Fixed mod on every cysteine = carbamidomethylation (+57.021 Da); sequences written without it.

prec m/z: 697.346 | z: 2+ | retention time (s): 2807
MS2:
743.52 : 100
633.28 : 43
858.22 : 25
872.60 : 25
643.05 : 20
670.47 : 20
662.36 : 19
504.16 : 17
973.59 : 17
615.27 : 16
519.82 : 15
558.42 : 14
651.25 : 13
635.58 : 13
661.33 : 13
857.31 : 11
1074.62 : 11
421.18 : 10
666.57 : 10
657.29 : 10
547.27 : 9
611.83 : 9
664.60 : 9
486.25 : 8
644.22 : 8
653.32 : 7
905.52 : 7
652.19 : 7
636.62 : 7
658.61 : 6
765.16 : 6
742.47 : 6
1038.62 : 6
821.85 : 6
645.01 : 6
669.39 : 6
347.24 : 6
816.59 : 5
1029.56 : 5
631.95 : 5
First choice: [+27.9949]-SGFTTEPVTVEAK (tentative, 60%) / S[+27.9949]GFTTEPVTVEAK (doubtful, 20%) / none of these (doubtful, 20%)
The site of the modification is ambiguous.
Observed mass: 1392.677 Da
Annotated peaks under the best match:
y3	347.24
b4	421.18
b5-18	504.16
y5	547.27
b6-18	633.28
b6	651.25
b6 13C	652.19
y7	743.52
y8	872.60
y9	973.59
b10-18	1029.56
y10	1074.62

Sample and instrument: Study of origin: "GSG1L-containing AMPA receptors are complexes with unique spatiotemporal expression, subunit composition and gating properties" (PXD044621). Organism(s): Rattus norvegicus. Experimental condition: material: brain membranes; extract: affinity purified protein complexes, in-gel tryptic digest. The sample was digested using trypsin. Source instrument: LTQ Orbitrap Elite. Fragments were measured at unit resolution, so match them within 0.5 m/z.